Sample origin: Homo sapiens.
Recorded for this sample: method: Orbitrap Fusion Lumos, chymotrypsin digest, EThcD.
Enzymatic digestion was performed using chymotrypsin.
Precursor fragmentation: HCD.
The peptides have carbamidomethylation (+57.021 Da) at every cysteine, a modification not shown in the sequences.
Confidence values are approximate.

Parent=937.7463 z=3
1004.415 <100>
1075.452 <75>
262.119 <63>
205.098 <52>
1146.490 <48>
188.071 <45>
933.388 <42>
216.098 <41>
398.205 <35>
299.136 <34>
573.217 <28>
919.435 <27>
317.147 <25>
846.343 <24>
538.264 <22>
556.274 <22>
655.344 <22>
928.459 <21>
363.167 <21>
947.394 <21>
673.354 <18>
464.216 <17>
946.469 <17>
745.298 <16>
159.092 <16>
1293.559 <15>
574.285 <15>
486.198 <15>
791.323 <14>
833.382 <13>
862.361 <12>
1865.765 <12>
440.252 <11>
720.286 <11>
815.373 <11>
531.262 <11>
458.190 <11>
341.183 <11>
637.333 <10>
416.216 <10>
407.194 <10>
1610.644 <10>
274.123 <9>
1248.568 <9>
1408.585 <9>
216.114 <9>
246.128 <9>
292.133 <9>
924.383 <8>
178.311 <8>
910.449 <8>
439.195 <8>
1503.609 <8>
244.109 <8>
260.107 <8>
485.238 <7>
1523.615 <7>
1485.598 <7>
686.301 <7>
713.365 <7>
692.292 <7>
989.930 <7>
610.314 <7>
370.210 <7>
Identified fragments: no assignments
Possible peptides: unidentified